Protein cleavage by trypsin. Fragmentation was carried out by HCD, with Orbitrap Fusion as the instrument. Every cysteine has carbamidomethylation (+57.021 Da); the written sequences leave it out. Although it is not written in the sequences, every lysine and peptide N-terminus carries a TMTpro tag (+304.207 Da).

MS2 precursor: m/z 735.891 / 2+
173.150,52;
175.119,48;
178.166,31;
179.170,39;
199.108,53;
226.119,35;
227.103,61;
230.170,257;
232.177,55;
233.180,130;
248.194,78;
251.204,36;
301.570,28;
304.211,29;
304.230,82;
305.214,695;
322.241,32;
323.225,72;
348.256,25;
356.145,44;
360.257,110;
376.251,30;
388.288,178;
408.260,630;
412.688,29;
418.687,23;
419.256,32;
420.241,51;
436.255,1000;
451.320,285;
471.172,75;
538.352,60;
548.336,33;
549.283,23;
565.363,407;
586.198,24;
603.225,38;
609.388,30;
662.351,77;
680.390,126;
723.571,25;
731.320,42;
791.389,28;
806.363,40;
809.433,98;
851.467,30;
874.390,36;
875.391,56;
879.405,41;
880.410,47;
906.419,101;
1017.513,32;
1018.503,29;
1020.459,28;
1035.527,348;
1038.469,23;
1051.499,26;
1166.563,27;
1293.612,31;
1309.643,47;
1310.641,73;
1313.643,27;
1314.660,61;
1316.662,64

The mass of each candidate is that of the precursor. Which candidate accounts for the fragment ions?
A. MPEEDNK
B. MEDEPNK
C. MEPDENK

A, MPEEDNK. Totals of matched b and y ions: 10 for A, 6 for B and 8 for C.

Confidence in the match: probable, 95%
Annotation:
* 199.108 = int. PE-CO
* 227.103 = int. PE
* 305.214 = whole tag
* 356.145 = int. PEE
* 408.260 = a1
* 436.255 = b1
* 451.320 = y1
* 471.172 = int. PEED
* 548.336 = y2-NH3
* 565.363 = y2
* 662.351 = b3
* 680.390 = y3
* 791.389 = b4
* 809.433 = y4
* 906.419 = b5
* 1017.513 = y6-H2O
* 1018.503 = y6-NH3
* 1020.459 = b6
* 1035.527 = y6